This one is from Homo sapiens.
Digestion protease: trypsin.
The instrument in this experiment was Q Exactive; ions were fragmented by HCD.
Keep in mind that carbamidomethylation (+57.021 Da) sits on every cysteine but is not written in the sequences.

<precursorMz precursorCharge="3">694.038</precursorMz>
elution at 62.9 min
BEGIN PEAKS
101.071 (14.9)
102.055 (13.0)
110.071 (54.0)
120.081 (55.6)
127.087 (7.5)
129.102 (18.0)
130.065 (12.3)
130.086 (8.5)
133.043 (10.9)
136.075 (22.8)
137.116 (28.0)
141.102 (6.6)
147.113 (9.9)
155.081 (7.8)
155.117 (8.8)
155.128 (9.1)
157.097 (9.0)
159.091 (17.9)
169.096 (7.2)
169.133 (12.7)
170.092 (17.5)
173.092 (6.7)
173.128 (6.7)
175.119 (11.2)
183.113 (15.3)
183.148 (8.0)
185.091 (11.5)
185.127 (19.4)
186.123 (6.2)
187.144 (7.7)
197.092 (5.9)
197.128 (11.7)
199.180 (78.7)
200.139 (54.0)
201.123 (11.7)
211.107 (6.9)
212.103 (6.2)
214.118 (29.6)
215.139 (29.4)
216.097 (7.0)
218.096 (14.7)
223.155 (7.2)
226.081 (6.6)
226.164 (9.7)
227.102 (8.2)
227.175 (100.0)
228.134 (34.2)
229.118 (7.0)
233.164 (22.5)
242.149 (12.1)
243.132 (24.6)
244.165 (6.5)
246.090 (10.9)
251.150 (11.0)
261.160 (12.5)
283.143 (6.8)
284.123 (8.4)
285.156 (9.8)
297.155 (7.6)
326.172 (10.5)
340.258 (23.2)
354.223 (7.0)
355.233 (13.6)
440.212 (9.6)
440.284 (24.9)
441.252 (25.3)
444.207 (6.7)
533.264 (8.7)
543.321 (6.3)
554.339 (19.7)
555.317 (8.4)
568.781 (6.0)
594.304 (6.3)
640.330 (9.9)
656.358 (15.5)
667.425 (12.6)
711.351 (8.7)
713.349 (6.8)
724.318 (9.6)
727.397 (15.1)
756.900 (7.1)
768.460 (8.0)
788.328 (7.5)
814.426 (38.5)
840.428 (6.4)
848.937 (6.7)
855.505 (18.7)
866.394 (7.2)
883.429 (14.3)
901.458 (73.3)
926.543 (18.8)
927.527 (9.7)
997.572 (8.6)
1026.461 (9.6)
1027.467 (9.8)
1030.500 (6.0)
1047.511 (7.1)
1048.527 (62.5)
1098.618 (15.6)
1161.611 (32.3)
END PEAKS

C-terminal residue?
Lysine, K.

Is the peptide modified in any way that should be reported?
Yes, as follows: a heavy SILAC label on K20.

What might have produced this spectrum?
LENSPVENVTAASTLLSQAK[+8.0142]
Posterior probability: 0.99
Close rivals: -

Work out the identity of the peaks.
* 155.128 = y1
* 226.164 = y2
* 354.223 = y3
* 441.252 = y4
* 554.339 = y5
* 667.425 = y6
* 768.460 = y7
* 855.505 = y8
* 926.543 = y9
* 997.572 = y10
* 1098.618 = y11
* 243.132 = b2
* 444.207 = b4
* 640.330 = b6
* 883.429 = b8
* 137.116 = y1-H2O
* 866.394 = b8-NH3
* 215.139 = a2
* 101.071 = imm. Q
* 102.055 = imm. E

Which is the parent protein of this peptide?
N-acetyltransferase ESCO1 (ESCO1, Q5FWF5), residues 520 to 539.